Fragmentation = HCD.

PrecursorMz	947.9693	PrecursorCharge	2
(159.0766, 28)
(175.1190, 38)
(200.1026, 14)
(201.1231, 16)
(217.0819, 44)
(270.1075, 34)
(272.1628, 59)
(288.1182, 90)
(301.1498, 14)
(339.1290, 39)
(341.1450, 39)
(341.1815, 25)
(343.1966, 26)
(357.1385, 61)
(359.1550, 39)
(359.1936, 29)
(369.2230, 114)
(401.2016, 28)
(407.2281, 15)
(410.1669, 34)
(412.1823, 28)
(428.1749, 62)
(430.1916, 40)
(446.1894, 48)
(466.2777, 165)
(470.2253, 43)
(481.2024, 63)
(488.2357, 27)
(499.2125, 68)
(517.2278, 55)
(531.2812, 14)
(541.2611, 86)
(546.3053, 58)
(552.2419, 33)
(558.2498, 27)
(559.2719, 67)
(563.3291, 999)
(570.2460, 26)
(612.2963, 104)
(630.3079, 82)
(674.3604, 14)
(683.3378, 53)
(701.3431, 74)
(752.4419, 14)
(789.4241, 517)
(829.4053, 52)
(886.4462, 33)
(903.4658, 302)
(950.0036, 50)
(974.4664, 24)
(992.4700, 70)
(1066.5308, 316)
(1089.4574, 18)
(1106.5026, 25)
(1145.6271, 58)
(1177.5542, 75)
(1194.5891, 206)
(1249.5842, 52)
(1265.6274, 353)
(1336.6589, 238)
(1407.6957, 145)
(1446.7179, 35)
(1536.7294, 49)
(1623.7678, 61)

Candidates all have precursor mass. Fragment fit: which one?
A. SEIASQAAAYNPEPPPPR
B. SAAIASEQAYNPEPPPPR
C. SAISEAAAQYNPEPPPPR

The answer is SAISEAAAQYNPEPPPPR, option C.

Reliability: 99%
Peak identities: 175.1190 = y1 +R; 369.2230 = y3 +PP; 466.2777 = y4 +P; 563.3291 = y5 +P; 789.4241 = y7 +PE; 903.4658 = y8 +N; 1066.5308 = y9 +Y; 1194.5891 = y10 +Q; 1265.6274 = y11 +A; 1336.6589 = y12 +A; 1407.6957 = y13 +A; 1536.7294 = y14 +E; 159.0766 = b2 +SA; 272.1628 = b3 +I; 359.1936 = b4 +S; 488.2357 = b5 +E; 559.2719 = b6 +A; 630.3079 = b7 +A; 701.3431 = b8 +A; 829.4053 = b9 +Q; 992.4700 = b10 +Y; 1106.5026 = b11 +N; 1623.7678 = b16; 546.3053 = y5-NH3; 674.3604 = y6-H2O; 886.4462 = y8-NH3; 1177.5542 = y10-NH3; 341.1815 = b4-H2O; 470.2253 = b5-H2O; 541.2611 = b6-H2O; 612.2963 = b7-H2O; 683.3378 = b8-H2O; 974.4664 = b10-H2O; 200.1026 = int. AQ; 201.1231 = int. IS; 217.0819 = int. SE; 270.1075 = int. SEA-H2O; 288.1182 = int. SEA; 341.1450 = int. NPE; 359.1550 = int. SEAA; 401.2016 = int. AISE